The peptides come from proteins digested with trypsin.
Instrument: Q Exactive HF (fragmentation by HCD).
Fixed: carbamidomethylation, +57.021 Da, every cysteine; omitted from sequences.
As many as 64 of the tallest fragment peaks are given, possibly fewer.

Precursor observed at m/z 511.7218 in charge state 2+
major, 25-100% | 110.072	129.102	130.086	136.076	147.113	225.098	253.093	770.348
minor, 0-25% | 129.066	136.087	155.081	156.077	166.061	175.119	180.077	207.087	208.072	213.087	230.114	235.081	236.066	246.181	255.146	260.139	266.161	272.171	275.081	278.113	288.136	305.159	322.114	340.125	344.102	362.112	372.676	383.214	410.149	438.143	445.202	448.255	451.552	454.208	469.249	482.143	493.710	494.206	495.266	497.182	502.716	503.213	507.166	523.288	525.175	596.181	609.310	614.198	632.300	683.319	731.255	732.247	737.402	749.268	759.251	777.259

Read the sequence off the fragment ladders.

Precursor m/z 511.7218, charge 2+, neutral mass 1021.429 Da.

With water plus a proton (19.018) as the starting point, the y ladder from the C-terminus reads:
y1 147.113: +128.095 = K
y2 246.181: +99.068 = V
y? 523.288: +277.107 = a gap that could be N + Y
y? 683.319: +160.031 = C(+57.02)
y? 770.348: +87.029 = S
Last y ion to whole peptide (MH+): 252.09 = a gap that could be D + H

b series from the N-terminal end, starting value H+ (1.007):
b2 253.093: +252.086 = a gap that could be D + H
b3 340.125: +87.032 = S
b? 614.198: +274.073 = a gap that could be C(+57.02) + N
b? 777.259: +163.061 = Y
The last b ion falls 227.17 short of MH+ minus water, which corresponds to a gap that could be K + V

Given the precursor mass, the b ion at 614.198 and the y ion at 523.288 break bonds that are 114.04 apart: a gap consistent with N, or G + G

Combined: (252.086 Da)SC(114.04 Da)YVK. These steps give only the mass of each gap.

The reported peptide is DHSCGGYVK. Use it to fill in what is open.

252.086: DH, 252.086 by calculation
114.04: GG, 114.043 by calculation
Its calculated mass is 1021.429 Da, and the precursor gives 1021.429.

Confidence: almost certain, 99%
Peak annotations:
m/z 147.113: y1
m/z 246.181: y2
m/z 523.288: y5
m/z 683.319: y6
m/z 770.348: y7
m/z 454.208: y8^2+
m/z 253.093: b2
m/z 340.125: b3
m/z 614.198: b6
m/z 777.259: b7
m/z 129.102: y1-18
m/z 130.086: y1-17
m/z 448.255: y4-18
m/z 445.202: y8-18^2+
m/z 235.081: b2-18
m/z 322.114: b3-18
m/z 482.143: b4-18
m/z 759.251: b7-18
m/z 225.098: a2
m/z 749.268: a7
m/z 502.716: parent-18^2+
m/z 503.213: parent-17^2+
m/z 275.081: int. CGG
m/z 278.113: int. GGY
m/z 362.112: int. SCGG
m/z 438.143: int. CGGY
m/z 110.072: H immonium
m/z 136.076: Y immonium